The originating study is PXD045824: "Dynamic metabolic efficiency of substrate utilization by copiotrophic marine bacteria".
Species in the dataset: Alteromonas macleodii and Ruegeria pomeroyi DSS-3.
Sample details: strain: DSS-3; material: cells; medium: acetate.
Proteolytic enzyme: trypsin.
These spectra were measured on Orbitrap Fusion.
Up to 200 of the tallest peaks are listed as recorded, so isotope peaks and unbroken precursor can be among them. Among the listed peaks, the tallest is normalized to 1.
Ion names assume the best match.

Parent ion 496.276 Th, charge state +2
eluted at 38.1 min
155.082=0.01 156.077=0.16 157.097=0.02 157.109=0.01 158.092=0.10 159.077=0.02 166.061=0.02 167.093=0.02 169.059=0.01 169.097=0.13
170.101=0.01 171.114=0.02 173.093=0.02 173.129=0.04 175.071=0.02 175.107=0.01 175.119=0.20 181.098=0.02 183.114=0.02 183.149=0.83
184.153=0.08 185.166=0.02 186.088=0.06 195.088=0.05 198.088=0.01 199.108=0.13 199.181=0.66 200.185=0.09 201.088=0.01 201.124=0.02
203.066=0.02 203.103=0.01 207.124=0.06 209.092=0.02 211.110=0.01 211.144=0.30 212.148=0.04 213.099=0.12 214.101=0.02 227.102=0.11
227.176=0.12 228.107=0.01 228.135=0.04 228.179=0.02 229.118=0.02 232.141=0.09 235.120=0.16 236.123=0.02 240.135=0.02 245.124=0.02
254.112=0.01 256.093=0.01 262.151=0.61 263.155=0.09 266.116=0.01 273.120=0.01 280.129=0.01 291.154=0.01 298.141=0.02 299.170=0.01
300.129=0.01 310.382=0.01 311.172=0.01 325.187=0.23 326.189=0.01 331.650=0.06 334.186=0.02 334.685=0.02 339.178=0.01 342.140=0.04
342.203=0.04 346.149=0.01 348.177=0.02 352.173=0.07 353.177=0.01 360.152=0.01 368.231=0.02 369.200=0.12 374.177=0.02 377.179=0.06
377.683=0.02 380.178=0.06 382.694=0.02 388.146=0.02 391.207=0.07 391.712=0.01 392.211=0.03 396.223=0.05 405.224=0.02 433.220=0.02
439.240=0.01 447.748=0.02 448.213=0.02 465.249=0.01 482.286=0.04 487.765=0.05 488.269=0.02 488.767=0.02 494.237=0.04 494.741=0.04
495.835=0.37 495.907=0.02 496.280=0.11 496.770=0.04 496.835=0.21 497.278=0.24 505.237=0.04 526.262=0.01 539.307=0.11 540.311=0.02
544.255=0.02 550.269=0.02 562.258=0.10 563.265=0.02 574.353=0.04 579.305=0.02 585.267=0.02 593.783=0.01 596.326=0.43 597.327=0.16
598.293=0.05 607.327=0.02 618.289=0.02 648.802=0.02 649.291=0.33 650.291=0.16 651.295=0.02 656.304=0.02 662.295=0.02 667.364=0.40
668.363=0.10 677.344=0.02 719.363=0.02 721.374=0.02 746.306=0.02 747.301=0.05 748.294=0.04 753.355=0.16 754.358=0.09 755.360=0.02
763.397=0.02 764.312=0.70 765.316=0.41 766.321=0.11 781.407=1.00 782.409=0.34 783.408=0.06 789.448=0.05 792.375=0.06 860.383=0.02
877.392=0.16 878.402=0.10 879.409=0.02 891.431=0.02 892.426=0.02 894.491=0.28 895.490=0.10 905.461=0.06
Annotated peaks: 781.407 y8, 183.149 a2, 596.326 y6, 667.364 y7, 782.409 y8 M+1, 211.144 b2, 894.491 y9, 325.187 b3, 175.119 y1, 597.327 y6 M+1, 369.200 y3, 539.307 y5, 895.490 y9 M+1, 668.363 y7 M+1, 158.092 y1-17, 232.141 y2, 184.153 a2 M+1, 391.207 y8(2+), 352.173 y3-17, 186.088 int(NA), 783.408 y8 M+2, 487.765 precursor-17(2+), 195.088 int(HG), 396.223 b4, 228.135 int(LN), 482.286 y4, 212.148 b2 M+1, 488.767 precursor-17(2+) M+2, 447.748 y9(2+), 540.311 y5 M+1, 334.186 y7(2+), 579.305 y6-17, 488.269 precursor-17(2+) M+1, 167.093 int(HG-28), 171.114 int(GI), 382.694 y8-17(2+), 334.685 y7(2+) M+1, 368.231 a4, 353.177 y3-17 M+1, 439.240 y9-17(2+), 391.712 y8(2+) M+1, 300.129 int(NAGG), 299.170 int(LNA), 326.189 b3 M+1, 157.109 y1-18
Hits:
* PLNAGGIHGR | confident
Mods: none | Molecular formula: C42H70N16O12 | Theoretical neutral mass: 990.5359 Da | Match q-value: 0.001 | Protein's organism: Ruegeria pomeroyi | Neutral mass: 990.537 Da | Order not shown by the fragments: none